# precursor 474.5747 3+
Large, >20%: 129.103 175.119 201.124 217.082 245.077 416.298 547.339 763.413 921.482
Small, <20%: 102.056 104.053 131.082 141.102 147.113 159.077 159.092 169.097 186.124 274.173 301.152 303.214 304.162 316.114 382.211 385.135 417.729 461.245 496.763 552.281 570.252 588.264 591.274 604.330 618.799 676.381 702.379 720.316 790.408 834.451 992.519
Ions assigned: 102.056: imm. E, 104.053: imm. M, 131.082: internal-AS-CO, 159.077: internal-AS, 169.097: b2-NH3, 175.119: y1, 186.124: b2, 217.082: internal-SE, 245.077: internal-DE, 274.173: y4++, 301.152: b3, 303.214: y2, 316.114: internal-DEA, 382.211: y6++, 416.298: y3, 417.729: y7++, 461.245: y8++, 496.763: y9++, 547.339: y4, 552.281: y10-H2O++, 570.252: b6-H2O, 588.264: b6, 618.799: y11++, 676.381: y5, 763.413: y6, 834.451: y7, 921.482: y8, 992.519: y9
Candidate: GKDEASASEMLKR - confident, 99%
Calculated monoisotopic mass: 1420.6980 Da
Precursor error: +3.0 ppm
Intensity explained: 68%
Backbone bonds with an ion: 11 of 12
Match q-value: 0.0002
Order not fixed by the main ion series: G1-K2

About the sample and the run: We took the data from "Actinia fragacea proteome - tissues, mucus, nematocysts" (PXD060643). The sample originates from Actinia fragacea. The peptides result from digestion with trypsin. MS/MS on Q Exactive HF, fragmentation by HCD.